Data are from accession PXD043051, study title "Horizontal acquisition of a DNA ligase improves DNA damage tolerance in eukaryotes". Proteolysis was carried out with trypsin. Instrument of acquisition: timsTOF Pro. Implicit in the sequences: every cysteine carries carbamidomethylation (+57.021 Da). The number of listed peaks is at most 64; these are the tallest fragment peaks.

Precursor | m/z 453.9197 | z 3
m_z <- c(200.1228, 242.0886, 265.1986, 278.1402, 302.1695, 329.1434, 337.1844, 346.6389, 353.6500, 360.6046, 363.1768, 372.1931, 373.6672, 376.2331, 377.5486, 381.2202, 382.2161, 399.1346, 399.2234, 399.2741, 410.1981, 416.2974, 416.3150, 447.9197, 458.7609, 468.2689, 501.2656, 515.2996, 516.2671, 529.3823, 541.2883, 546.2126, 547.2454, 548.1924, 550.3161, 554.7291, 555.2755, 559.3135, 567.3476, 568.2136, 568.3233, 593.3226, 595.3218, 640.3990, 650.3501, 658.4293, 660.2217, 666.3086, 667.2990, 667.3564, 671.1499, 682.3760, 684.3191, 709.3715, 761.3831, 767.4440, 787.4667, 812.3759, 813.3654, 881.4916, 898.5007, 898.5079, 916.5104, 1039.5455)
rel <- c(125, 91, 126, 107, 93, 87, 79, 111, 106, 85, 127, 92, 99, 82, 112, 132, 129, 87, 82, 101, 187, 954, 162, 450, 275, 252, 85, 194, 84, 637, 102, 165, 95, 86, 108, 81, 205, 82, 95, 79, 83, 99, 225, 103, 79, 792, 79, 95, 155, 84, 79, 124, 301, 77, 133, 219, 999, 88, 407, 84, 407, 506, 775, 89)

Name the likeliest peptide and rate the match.
QTTIEEELLKR (0.99)

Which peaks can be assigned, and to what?
y4^2 (265.1986), y3-17 (399.2741), y3 (416.2974), precursor-18^3 (447.9197), y7^2 (458.7609), y8^2 (515.2996), y4 (529.3823), b5-18 (555.2755), b10^2 (593.3226), y5 (658.4293), b6-18 (684.3191), y6 (787.4667), b7-18 (813.3654), y7-18 (898.5007), y7 (916.5104)

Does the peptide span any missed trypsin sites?
1, located after K10.